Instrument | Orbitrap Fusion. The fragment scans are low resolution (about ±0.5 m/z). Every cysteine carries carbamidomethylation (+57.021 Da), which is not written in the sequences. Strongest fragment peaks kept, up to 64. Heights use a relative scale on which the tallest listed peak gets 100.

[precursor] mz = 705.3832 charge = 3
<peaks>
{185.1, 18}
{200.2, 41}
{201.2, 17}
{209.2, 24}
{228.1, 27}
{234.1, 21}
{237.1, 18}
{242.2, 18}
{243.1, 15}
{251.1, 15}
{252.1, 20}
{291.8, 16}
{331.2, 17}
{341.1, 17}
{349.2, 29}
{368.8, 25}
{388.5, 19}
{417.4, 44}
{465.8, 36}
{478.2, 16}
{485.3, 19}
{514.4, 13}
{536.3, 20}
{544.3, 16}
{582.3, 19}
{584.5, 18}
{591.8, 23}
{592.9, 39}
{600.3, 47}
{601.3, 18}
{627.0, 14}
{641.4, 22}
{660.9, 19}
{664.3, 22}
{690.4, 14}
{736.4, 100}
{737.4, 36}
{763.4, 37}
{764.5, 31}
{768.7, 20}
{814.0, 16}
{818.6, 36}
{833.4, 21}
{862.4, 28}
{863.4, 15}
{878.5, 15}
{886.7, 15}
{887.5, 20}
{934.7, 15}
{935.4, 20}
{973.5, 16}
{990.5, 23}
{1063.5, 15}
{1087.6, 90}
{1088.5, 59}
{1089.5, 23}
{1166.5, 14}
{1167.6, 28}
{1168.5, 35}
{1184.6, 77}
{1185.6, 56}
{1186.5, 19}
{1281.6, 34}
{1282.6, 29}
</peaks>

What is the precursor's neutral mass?
Neutral mass = 3 × (m/z − 1.00728) = 2113.128 Da.

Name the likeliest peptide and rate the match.
K(+8)PPGPPPGPPPPQVVQMYGR(+10)
Est. probability: 0.98

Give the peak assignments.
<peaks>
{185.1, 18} y1
{200.2, 41} ?
{201.2, 17} ?
{209.2, 24} ?
{228.1, 27} ?
{234.1, 21} b2
{237.1, 18} ?
{242.2, 18} y2
{243.1, 15} ?
{251.1, 15} ?
{252.1, 20} ?
{291.8, 16} b6 2+
{331.2, 17} b3
{341.1, 17} ?
{349.2, 29} ?
{368.8, 25} b8 2+
{388.5, 19} ?
{417.4, 44} b9 2+
{465.8, 36} b10 2+
{478.2, 16} ?
{485.3, 19} b5
{514.4, 13} b11 2+
{536.3, 20} y4
{544.3, 16} y9 2+
{582.3, 19} b6
{584.5, 18} ?
{591.8, 23} ?
{592.9, 39} y10 2+
{600.3, 47} ?
{601.3, 18} ?
{627.0, 14} b13 2+
{641.4, 22} y11 2+
{660.9, 19} ?
{664.3, 22} y5
{690.4, 14} ?
{736.4, 100} b8
{737.4, 36} b8 M+1
{763.4, 37} y6
{764.5, 31} ?
{768.7, 20} ?
{814.0, 16} ?
{818.6, 36} ?
{833.4, 21} b9
{862.4, 28} y7
{863.4, 15} y7 M+1
{878.5, 15} ?
{886.7, 15} ?
{887.5, 20} ?
{934.7, 15} ?
{935.4, 20} ?
{973.5, 16} y8-NH3
{990.5, 23} y8
{1063.5, 15} ?
{1087.6, 90} y9
{1088.5, 59} y9 M+1
{1089.5, 23} ?
{1166.5, 14} ?
{1167.6, 28} y10-NH3
{1168.5, 35} ?
{1184.6, 77} y10
{1185.6, 56} y10 M+1
{1186.5, 19} ?
{1281.6, 34} y11
{1282.6, 29} y11 M+1
</peaks>

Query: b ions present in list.
b2, b3, b5, b6, b8, b9, b10, b11 and b13.